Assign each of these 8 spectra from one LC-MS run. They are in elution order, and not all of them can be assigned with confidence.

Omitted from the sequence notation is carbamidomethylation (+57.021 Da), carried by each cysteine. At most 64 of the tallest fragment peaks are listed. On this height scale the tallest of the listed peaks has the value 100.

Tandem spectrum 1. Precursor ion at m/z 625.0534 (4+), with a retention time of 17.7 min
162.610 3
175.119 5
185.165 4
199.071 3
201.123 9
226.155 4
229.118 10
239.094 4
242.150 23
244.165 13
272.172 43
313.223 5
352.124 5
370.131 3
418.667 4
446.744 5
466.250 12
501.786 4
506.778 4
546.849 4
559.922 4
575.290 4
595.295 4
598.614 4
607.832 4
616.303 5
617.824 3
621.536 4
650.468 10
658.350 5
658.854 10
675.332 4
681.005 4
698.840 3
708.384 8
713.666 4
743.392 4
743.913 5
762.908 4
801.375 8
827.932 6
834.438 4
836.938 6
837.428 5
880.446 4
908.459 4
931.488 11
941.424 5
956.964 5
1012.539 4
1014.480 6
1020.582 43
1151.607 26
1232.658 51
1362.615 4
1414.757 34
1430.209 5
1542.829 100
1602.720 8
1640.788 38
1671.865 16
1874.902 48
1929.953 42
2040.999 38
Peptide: AGIVEGGGSEGAVT[+79.9663]PDHRRPQAQK - 90%
Ions assigned:
201.12: VE-28 internal
229.12: VE internal
242.15: b3
352.12: AVT[+79.9663] internal
607.83: y10-18(2+)
658.35: y11-98(2+)
698.84: y11-17(2+)
743.39: y13-98(2+)
908.46: y17-98(2+)
1014.48: y19(2+)
1020.58: y8
1232.66: y10
1362.62: b15
1414.76: y12-98
1542.83: y14-98
1640.79: y14
1671.87: y15-98
1929.95: y19-98

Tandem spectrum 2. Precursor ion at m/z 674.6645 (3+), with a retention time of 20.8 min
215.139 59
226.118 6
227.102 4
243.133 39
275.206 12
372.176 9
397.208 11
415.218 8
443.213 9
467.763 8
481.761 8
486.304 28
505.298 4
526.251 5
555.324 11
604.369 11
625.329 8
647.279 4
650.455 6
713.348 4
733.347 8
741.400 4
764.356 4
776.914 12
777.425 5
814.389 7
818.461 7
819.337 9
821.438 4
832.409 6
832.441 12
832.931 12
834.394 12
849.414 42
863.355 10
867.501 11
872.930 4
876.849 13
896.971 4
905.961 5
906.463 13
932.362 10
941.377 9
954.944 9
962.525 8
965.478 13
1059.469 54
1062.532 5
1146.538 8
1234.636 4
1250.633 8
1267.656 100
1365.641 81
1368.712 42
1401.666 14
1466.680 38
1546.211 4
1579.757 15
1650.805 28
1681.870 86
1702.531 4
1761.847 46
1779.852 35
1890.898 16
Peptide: IEEALTPESSPSKS[+79.9663]PNKK - 95%
Ions assigned:
215.14: a2
227.10: PE internal
243.13: b2
275.21: y2
372.18: b3
415.22: a4
443.21: b4
486.30: y4
555.32: y5-98
741.40: y14-98(2+)
764.36: y6-17
776.91: y15-98(2+)
867.50: y8-98
905.96: y17-98(2+)
954.94: y17(2+)
965.48: y8
1267.66: y12-98
1365.64: y12
1368.71: y13-98
1466.68: y13
1579.76: y14
1650.81: y15
1681.87: y16-98
1761.85: y16-18
1779.85: y16
1890.90: y17-18

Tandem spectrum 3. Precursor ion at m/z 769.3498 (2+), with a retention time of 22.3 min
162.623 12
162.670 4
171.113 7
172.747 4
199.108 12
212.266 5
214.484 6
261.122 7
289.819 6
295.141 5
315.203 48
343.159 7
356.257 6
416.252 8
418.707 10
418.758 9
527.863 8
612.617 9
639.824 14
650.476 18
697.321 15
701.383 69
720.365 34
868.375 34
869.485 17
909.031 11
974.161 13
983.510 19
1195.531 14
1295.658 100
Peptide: GSPTNNVS[+79.9663]PTSTPAK - 99%
Ions assigned:
171.11: PT-28 internal
199.11: PT internal
315.20: y3
343.16: b4
416.25: y4
697.32: y13(2+)
701.38: y7
720.37: precursor-98(2+)
868.38: y8
869.49: y9-98
983.51: y10-98
1195.53: y11
1295.66: y13-98

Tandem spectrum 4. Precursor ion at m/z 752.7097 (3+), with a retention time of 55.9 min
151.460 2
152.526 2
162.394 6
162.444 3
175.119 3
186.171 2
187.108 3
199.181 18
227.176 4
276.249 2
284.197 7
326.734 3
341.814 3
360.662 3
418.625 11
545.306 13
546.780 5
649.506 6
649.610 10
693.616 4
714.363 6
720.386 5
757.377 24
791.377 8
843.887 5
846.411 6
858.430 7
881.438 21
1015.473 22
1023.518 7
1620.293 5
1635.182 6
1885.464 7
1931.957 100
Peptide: ILGLAVDRHS[+79.9663]QGATPDTTPAR - 80%; else ILGLAVDRHSQGAT[+79.9663]PDTTPAR - 10%
Ions assigned (first sequence):
175.12: y1
199.18: a2
227.18: b2
284.20: b3
545.31: y5
757.38: y7
858.43: y8
881.44: y17-98(2+)
1015.47: y19(2+)
1931.96: y19-98

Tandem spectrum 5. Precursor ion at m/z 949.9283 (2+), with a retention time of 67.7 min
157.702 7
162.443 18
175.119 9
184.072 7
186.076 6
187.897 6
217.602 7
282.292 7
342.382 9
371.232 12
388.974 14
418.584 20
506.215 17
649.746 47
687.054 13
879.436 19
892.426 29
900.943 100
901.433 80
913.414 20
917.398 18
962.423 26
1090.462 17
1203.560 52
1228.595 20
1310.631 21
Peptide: S[+79.9663]TGKEILQNLNDESDR - 80%; else ST[+79.9663]GKEILQNLNDESDR - 10%
Ions assigned (first sequence):
175.12: y1
371.23: KEI internal
506.22: y4
900.94: precursor-98(2+)
962.42: y8
1090.46: y9
1203.56: y10

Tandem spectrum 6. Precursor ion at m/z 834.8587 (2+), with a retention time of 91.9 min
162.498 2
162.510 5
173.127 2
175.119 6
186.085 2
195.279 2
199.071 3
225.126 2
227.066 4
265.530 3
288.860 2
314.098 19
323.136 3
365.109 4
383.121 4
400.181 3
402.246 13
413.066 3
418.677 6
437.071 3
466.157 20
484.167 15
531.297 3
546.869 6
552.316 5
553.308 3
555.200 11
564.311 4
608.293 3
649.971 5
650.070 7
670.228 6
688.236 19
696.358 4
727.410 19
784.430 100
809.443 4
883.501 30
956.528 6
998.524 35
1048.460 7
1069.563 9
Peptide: [+42.0106]-S[+79.9663]DSSTADVGPVEAGVR - 45%; else [+42.0106]-SDS[+79.9663]STADVGPVEAGVR - 45%; else [+42.0106]-SDSS[+79.9663]TADVGPVEAGVR - 5%
Ions assigned (first sequence):
175.12: y1
227.07: b2-98
314.10: b3-98
402.25: y4
688.24: b7-98
727.41: y7
784.43: y8
883.50: y9
998.52: y10
1069.56: y11

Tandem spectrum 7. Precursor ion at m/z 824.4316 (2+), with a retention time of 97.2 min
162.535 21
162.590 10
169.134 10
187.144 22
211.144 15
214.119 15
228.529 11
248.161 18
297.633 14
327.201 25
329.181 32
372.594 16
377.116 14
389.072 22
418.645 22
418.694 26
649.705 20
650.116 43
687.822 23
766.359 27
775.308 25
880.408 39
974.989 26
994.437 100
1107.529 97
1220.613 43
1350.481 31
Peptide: TLNVLINNAGCMVTK - 99%
Ions assigned:
187.14: a2
214.12: NV internal
248.16: y2
327.20: LNV internal
329.18: b3
766.36: y7
880.41: y8
994.44: y9
1107.53: y10
1220.61: y11

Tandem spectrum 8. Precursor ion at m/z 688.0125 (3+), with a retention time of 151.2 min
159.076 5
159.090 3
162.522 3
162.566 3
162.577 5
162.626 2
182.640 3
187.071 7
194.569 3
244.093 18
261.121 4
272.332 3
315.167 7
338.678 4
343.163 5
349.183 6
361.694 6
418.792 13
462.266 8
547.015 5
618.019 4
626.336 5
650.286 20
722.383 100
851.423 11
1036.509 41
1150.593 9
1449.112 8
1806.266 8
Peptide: DAGVAEAWLLGQEPYLSSR - 90%
Ions assigned:
159.08: a2
159.09: Imm-W
187.07: b2
244.09: b3
261.12: PY internal
315.17: a4
343.16: b4
349.18: y3
361.69: y6(2+)
462.27: y4
722.38: y6
851.42: y7
1036.51: y9

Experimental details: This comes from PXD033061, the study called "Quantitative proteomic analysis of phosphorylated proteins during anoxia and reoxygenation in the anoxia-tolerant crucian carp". Sample: Carassius carassius. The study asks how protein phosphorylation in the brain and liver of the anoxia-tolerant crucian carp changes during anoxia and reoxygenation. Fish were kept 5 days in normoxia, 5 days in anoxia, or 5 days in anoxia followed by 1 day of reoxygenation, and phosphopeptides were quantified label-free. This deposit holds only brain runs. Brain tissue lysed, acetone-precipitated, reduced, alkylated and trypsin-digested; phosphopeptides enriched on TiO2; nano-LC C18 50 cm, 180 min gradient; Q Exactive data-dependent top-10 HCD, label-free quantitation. Sample details: material: brain; extract: phosphopeptides (TiO2 enrichment). enzyme=trypsin. The mass spectrometer used for acquisition was Q Exactive.